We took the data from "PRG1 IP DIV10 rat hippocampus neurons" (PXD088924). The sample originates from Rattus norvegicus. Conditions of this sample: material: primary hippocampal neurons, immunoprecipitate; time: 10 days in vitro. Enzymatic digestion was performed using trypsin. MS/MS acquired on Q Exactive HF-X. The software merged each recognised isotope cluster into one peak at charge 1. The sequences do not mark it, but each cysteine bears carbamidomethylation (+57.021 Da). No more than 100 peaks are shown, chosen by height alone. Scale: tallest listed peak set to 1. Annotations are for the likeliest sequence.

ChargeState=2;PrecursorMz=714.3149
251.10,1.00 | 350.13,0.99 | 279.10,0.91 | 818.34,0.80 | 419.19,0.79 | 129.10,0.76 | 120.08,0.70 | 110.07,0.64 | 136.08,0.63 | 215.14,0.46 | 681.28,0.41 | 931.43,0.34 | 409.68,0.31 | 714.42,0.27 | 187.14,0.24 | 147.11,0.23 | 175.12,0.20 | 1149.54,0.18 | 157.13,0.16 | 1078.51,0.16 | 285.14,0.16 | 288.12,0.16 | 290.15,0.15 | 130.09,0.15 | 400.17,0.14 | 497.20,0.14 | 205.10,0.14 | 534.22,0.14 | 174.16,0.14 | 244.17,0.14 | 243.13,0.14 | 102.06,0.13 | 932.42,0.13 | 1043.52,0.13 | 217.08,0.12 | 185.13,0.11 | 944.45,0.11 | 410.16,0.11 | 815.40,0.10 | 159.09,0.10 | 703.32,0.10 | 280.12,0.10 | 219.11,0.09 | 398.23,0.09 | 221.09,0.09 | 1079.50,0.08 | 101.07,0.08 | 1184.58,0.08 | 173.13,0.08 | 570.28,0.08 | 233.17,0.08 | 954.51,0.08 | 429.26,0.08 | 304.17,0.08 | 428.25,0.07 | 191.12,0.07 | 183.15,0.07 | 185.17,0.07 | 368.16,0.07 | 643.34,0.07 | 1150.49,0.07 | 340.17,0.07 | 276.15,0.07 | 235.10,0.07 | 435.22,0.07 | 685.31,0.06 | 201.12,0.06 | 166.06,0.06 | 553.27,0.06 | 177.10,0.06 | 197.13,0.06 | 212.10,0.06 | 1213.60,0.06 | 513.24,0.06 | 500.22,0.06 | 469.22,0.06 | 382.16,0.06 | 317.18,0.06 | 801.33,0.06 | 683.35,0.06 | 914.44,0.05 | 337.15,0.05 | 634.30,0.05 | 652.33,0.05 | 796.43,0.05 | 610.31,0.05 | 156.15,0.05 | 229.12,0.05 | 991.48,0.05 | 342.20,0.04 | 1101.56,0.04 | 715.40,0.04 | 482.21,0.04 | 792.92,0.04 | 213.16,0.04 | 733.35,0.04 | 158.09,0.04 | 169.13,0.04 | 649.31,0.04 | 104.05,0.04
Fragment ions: 102.06: imm E, 110.07: imm H, 120.08: imm F, 136.08: imm Y, 191.12: AF-CO internal, 219.11: AF internal, 251.10: a2, 279.10: b2, 290.15: y2, 350.13: b3, 409.68: y6++, 419.19: y3, 497.20: b4, 513.24: IHFD internal, 534.22: y4, 681.28: y5, 818.34: y6, 931.43: y7, 1149.54: y9
Peptide: DYAFIHFDERD - very strong, 99%
PTMs: none | Formula: C65H86N16O21 | Intensity explained: 51% | Bonds covered: 8 of 10 | Observed mass: 1426.615 Da